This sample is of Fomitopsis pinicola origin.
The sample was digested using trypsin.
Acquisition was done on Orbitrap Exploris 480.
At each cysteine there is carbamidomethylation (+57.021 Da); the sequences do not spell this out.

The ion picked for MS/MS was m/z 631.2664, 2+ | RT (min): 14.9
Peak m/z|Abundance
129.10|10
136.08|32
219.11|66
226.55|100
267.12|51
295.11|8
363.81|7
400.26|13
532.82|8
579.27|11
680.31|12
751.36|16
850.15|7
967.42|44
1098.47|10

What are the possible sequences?
YMSEATSTDEK
How sure: 0.99

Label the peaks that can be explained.
y1-H2O = 129.10; imm Y = 136.08; a2 = 267.12; b2 = 295.11; y5 = 579.27; y6 = 680.31; y7 = 751.36; y9 = 967.42; y10 = 1098.47

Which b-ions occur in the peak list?
b2.

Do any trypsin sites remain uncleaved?
Missed cleavages: none.